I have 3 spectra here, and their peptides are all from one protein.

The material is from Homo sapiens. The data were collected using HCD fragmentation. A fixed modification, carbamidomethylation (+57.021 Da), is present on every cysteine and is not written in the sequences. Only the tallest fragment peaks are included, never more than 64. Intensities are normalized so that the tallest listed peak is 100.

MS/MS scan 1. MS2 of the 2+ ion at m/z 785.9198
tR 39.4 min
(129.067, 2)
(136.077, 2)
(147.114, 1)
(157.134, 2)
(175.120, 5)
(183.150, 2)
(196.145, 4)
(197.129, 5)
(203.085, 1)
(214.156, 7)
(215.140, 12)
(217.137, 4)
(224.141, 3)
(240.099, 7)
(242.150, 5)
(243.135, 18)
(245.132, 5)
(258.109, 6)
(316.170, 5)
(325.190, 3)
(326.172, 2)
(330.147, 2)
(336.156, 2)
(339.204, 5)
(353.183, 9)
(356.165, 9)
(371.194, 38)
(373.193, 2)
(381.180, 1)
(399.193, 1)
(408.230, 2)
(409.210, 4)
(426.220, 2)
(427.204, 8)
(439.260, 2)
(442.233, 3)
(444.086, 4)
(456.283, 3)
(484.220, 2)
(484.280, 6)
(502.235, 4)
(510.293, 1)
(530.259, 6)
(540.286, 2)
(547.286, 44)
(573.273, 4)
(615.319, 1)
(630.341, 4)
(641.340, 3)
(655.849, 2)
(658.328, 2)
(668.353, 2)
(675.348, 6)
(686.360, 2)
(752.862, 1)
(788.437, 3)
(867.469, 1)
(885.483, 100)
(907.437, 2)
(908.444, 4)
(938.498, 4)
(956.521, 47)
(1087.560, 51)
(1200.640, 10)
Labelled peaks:
- y1, 175.12
- int. MA, 203.09
- int. QI-CO, 214.16
- a2, 215.14
- int. IM-CO, 217.14
- int. EQ-H2O, 240.10
- int. QI, 242.15
- b2, 243.14
- int. IM, 245.13
- int. EQ, 258.11
- int. IMA, 316.17
- int. PLQ, 339.20
- b3-H2O, 353.18
- b3, 371.19
- int. QIM, 373.19
- a4, 456.28
- b4, 484.28
- int. EQIM, 502.24
- y5-NH3, 530.26
- y5, 547.29
- b5, 615.32
- y12-H2O++, 655.85
- b6-H2O, 668.35
- y6, 675.35
- b6, 686.36
- y7, 788.44
- y8-H2O, 867.47
- y8, 885.48
- y9, 956.52
- y10, 1087.56
- y11, 1200.64
Matches: {"LEQIMAPLQPSTSR": 0.99}

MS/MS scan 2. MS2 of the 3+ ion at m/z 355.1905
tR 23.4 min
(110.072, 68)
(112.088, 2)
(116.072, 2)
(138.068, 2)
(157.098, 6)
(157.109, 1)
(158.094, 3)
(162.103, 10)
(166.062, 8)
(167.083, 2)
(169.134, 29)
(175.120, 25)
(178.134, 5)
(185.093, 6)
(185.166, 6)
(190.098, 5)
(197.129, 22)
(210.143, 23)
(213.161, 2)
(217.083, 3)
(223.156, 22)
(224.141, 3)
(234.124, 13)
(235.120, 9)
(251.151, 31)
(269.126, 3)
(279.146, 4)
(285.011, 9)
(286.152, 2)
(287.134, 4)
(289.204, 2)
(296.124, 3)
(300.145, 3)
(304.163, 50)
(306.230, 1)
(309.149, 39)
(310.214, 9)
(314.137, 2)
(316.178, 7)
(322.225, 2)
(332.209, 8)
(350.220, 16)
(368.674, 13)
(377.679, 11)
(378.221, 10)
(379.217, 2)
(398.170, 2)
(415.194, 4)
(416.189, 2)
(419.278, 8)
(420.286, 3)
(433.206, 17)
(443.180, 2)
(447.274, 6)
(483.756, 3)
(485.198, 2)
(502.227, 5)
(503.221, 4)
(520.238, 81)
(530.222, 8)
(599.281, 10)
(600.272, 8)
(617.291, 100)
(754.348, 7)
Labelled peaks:
- immonium H, 110.07
- immonium R-NH3, 112.09
- int. PS-CO, 157.10
- y1-H2O, 157.11
- y1-NH3, 158.09
- int. PS-H2O, 167.08
- a2, 169.13
- y1, 175.12
- int. PS, 185.09
- int. VL-CO, 185.17
- b2, 197.13
- int. VL, 213.16
- int. SE, 217.08
- int. LH-CO, 223.16
- b4++, 224.14
- int. HP, 235.12
- int. LH, 251.15
- y2-H2O, 286.15
- y2-NH3, 287.13
- int. PSE-H2O, 296.12
- y5-H2O++, 300.15
- y2, 304.16
- y5++, 309.15
- b3, 310.21
- int. PSE, 314.14
- int. VLH, 350.22
- y6-H2O++, 368.67
- y6++, 377.68
- y3-H2O, 415.19
- a4, 419.28
- y3, 433.21
- int. PSEE, 443.18
- b4, 447.27
- y8++, 483.76
- y4-H2O, 502.23
- y4, 520.24
- y5-H2O, 599.28
- y5, 617.29
- y6, 754.35
Matches: {"PVLHPSEER": 0.99}

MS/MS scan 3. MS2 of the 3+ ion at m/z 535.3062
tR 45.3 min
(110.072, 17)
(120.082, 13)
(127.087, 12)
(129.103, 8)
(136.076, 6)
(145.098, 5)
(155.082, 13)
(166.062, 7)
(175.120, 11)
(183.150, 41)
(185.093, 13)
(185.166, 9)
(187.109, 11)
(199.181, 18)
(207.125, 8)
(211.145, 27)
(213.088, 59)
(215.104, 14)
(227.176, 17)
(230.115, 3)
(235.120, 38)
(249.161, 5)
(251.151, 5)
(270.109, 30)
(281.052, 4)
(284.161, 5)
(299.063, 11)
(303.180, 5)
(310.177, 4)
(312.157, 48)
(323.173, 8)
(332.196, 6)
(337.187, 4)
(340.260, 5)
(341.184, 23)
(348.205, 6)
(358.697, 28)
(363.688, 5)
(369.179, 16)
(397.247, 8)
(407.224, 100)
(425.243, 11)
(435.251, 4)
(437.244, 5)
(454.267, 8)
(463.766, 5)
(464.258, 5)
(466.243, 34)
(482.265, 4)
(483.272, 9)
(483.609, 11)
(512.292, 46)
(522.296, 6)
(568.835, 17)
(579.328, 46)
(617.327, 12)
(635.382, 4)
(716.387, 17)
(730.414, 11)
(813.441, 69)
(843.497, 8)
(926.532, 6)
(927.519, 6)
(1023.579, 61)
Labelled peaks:
- immonium H, 110.07
- int. GP-CO, 127.09
- a2, 129.10
- immonium Y, 136.08
- int. GP, 155.08
- y1, 175.12
- int. IP-CO, 183.15
- int. PD-CO, 185.09
- int. DV-CO, 187.11
- int. PH-CO, 207.13
- int. IP, 211.15
- int. PD, 213.09
- int. DV, 215.10
- int. PH, 235.12
- int. HI, 251.15
- int. GPD, 270.11
- y3, 303.18
- int. PDV, 312.16
- a4, 341.18
- int. LPH, 348.21
- y6++, 358.70
- b4, 369.18
- y7++, 407.22
- int. PDVI, 425.24
- y8++, 463.77
- y4, 466.24
- y13+++, 483.27
- y13+++ M+1, 483.61
- y9++, 512.29
- int. PDVIP, 522.30
- y10++, 568.84
- y5, 579.33
- int. PDVIPL, 635.38
- y6, 716.39
- y7, 813.44
- y8, 926.53
- y9, 1023.58
Matches: {"VGPDVIPLPHIYGAR": 0.99}

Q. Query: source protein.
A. Endosomal transmembrane epsin interactor 1 (ENTREP1, Q15884).

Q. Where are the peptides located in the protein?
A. VGPDVIPLPHIYGAR (167-181), PVLHPSEER (277-285), LEQIMAPLQPSTSR (381-394).

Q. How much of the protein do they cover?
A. 38 of 450 residues; coverage 8%.